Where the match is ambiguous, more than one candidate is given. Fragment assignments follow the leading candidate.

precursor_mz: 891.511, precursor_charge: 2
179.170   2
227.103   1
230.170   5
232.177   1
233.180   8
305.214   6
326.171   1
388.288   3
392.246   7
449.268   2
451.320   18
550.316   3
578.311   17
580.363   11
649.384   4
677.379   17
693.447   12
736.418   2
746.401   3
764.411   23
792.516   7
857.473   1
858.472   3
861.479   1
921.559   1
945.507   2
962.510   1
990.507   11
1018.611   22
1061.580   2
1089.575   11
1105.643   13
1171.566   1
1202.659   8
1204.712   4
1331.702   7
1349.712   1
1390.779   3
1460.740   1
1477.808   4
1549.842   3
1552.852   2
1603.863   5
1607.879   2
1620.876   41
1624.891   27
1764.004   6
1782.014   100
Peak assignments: 451.32: y1 +K(+304.21), 580.36: y2 +E, 693.45: y3 +L, 792.52: y4 +V, 921.56: y5 +E, 1018.61: y6 +P, 1105.64: y7 +S, 1204.71: y8 +V, 1390.78: y10 +GE, 392.25: b1 +(+304.21)-S, 449.27: b2 +G, 578.31: b3 +E, 677.38: b4 +V, 764.41: b5 +S, 990.51: b7 +PE, 1089.58: b8 +V, 1202.66: b9 +L, 1331.70: b10 +E, 746.40: b5-H2O, 550.32: a3, 649.38: a4, 736.42: a5, 962.51: a7, 1061.58: a8, 1782.01: parent, 227.10: internal PE, 326.17: internal PEV, 305.21: cleaved tag
First choice: (+304.21)-SGEVSPEVLEK(+304.21) (0.99)
Modified residues: a TMTpro tag on the N-terminus and a TMTpro tag on K11; Cleavages seen: 10 of 10; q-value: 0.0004; Protein: Nestin (NES, A0A9F2R6X5); Order taken from the database: none

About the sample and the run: Source organism: Python bivittatus. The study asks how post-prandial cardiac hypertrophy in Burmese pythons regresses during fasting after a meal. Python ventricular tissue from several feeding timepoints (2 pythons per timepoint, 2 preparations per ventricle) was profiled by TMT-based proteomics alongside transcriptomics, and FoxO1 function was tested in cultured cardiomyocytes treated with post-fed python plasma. Sample details: material: heart ventricle tissue; mixed: pooled feeding timepoints (TMT multiplex). Proteins were digested with trypsin. What were the spectra measured on? Q Exactive HF-X. Where isotope peaks gave a fragment's charge, it was converted to its singly charged m/z.